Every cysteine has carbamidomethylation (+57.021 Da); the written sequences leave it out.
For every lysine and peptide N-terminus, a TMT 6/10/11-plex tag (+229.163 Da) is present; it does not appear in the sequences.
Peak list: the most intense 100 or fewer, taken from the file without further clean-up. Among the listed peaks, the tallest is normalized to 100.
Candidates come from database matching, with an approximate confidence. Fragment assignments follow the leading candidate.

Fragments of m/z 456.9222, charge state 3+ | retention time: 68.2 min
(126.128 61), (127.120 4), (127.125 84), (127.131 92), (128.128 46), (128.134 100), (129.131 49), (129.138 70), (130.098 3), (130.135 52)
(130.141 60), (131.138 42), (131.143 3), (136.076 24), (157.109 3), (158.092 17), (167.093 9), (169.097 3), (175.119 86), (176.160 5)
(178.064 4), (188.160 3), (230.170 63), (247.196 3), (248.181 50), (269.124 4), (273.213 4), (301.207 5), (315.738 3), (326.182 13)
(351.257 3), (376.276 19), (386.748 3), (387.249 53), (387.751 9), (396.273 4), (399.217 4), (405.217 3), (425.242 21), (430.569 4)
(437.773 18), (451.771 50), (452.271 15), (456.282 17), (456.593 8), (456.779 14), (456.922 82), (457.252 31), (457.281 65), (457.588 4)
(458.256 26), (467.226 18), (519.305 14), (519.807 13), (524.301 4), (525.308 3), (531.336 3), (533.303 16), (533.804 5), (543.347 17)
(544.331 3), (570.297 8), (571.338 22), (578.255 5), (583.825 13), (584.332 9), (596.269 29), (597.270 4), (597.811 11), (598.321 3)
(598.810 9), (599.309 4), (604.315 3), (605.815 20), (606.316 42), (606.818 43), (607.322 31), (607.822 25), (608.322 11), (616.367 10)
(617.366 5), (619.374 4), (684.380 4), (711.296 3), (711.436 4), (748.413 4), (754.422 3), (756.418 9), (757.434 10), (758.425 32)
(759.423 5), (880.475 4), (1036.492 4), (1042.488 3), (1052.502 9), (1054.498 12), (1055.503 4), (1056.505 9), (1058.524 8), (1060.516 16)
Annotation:
175.119  y1 +R
467.226  y3 +YE
596.269  y4 +E
711.296  y5 +D
301.207  b1 +A
387.249  b3²⁺ +KD
451.771  b4²⁺ +E
533.303  b5²⁺ +Y
157.109  y1-H2O
158.092  y1-NH3
578.255  y4-H2O
524.301  b5-H2O²⁺
273.213  a1
456.922  prec³⁺
136.076  Imm-Y
230.170  whole tag
126.128  reporter ion
127.120  reporter ion
127.125  reporter ion
127.131  reporter ion
128.128  reporter ion
128.134  reporter ion
129.131  reporter ion
129.138  reporter ion
130.135  reporter ion
130.141  reporter ion
131.138  reporter ion
131.143  reporter ion
387.751  b3²⁺ isotope
452.271  b4²⁺ isotope
457.252  prec³⁺ isotope
457.588  prec³⁺ 2nd isotope
533.804  b5²⁺ isotope
597.270  y4 isotope
Call: AKDEYER
Probability: 0.99
Modified residues: only the fixed ones; Molecular formula: C54[13C]8H99N13[15N]2O19; Monoisotopic mass: 1367.7451 Da; Precursor error: -0.2 ppm; Share of listed intensity explained: 60%; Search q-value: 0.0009; Precursor neutral mass: 1367.745 Da; Order not fixed by the main ion series: none

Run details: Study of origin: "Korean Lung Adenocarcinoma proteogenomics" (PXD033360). The material is from Homo sapiens. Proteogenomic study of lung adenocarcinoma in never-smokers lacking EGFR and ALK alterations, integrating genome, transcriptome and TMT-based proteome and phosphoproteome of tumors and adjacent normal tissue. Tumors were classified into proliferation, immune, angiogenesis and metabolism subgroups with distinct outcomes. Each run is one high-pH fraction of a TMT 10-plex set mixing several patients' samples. Recorded for this sample: material: lung tissue; clinical group: never-smoker lung adenocarcinoma without EGFR or ALK alteration; extract: tryptic peptides, high-pH reversed-phase fraction, global proteome; fraction: 6. Digestion: trypsin. Instrument: Q Exactive; fragmentation: HCD.